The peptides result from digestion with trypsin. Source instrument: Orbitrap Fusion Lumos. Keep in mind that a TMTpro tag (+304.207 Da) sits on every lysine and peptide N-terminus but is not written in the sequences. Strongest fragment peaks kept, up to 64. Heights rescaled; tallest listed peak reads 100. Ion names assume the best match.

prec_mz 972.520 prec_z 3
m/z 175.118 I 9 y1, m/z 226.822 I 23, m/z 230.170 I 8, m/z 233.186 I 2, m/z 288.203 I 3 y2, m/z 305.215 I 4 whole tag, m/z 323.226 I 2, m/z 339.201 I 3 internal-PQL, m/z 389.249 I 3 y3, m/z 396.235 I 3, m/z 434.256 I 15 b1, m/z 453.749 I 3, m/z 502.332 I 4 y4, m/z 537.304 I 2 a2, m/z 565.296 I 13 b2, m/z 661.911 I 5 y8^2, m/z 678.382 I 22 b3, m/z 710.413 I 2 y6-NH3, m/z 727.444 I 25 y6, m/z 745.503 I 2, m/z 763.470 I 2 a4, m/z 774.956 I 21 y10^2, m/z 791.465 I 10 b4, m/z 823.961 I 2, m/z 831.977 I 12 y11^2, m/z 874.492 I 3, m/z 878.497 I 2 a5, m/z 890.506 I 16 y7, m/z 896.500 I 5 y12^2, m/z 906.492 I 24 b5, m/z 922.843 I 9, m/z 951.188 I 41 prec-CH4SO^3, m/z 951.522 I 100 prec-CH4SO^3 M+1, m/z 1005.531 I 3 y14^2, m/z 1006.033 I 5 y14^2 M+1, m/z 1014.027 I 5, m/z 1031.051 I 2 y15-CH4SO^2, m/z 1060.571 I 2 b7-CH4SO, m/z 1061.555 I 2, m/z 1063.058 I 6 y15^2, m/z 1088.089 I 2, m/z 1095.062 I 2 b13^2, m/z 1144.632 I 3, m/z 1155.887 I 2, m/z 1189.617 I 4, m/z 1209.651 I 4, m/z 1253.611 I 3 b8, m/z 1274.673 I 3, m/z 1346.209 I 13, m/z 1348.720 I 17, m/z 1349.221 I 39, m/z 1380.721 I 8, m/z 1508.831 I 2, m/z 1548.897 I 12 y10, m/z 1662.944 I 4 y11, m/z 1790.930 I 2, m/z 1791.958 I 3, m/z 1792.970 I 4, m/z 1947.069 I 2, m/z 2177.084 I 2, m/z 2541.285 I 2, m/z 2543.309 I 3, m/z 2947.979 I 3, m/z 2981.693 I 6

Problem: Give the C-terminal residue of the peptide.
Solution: Arginine, R.

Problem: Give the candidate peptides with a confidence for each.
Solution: EMLLDAM[+15.9949]ENPEKYPQLTIR 0.99

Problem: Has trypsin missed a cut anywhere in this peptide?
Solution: The peptide has 1, after K12.